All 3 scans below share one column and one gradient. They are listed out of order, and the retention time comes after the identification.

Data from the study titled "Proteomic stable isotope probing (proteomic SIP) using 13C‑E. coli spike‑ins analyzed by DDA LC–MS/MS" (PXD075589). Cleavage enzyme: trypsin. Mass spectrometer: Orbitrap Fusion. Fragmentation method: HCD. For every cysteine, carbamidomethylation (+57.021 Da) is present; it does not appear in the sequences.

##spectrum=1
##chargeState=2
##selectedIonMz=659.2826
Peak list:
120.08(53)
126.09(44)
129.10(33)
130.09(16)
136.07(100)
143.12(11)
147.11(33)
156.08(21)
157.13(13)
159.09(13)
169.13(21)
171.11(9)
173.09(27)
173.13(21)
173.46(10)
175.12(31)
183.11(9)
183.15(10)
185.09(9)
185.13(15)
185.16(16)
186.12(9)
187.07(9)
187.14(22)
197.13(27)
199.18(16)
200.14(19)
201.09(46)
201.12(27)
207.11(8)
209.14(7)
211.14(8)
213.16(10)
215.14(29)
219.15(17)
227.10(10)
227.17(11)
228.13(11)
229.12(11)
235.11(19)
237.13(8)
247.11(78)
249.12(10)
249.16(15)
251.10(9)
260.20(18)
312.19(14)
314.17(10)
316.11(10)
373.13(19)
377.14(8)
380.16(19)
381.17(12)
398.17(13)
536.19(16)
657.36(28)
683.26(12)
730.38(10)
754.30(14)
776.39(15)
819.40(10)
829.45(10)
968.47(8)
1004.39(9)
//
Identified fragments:
y1: 156.08
y2: 316.11
y3: 373.13
y4: 536.19
y5: 683.26
y6: 754.30
y8: 1004.39
b2: 201.09
b3: 314.17
a2: 173.09
F immonium: 120.08
Y immonium: 136.07
Best match: AELSYAFYGCH (0.99)
Retention time: 43.8 min

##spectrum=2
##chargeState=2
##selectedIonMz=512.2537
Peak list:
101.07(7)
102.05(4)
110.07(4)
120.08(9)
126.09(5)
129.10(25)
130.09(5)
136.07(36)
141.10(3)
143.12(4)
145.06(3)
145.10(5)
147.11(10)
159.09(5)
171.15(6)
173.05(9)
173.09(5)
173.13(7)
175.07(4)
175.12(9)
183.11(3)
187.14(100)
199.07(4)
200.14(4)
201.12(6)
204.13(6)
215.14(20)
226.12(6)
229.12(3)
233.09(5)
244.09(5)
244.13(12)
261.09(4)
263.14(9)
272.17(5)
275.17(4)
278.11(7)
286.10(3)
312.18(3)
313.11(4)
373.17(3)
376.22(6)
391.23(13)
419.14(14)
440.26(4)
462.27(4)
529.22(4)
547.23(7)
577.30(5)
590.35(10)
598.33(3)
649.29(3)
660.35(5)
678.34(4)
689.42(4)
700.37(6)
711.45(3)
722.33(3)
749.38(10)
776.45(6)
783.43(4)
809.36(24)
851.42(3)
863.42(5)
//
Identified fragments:
y2: 263.14
y3: 391.23
y6: 722.33
y7: 809.36
b2: 215.14
a2: 187.14
EDK internal: 373.17
SSED internal: 419.14
E immonium: 102.05
F immonium: 120.08
Best match: TISSEDKPF (0.95)
Retention time: 20.8 min

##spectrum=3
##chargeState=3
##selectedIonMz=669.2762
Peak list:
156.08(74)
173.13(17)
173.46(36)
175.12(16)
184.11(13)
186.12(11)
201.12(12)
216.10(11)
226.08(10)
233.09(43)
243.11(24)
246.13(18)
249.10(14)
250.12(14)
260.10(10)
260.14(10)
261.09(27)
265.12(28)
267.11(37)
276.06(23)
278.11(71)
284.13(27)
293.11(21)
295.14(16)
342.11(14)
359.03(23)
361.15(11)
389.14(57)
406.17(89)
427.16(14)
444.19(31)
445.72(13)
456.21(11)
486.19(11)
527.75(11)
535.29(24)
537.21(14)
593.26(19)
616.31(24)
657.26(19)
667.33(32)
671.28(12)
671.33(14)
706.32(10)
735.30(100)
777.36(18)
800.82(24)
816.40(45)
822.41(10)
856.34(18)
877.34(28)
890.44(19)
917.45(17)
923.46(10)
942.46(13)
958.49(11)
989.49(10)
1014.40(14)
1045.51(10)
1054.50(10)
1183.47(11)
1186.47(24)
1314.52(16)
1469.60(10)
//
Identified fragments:
y1: 156.08
y2: 284.13
y4: 486.19
y6: 657.26
y8: 877.34
y9: 1014.40
y13: 1469.60
y13++: 735.30
y14++: 800.82
b2: 278.11
b3: 406.17
b4: 537.21
y2-NH3: 267.11
y15-NH3++: 856.34
b2-H2O: 260.10
b2-NH3: 261.09
b3-NH3: 389.14
a2: 250.12
NQ internal: 243.11
PETQ internal: 456.21
PETQH internal: 593.26
Best match: YNQMPETQHGYGNSDQH (0.99)
Retention time: 13.7 min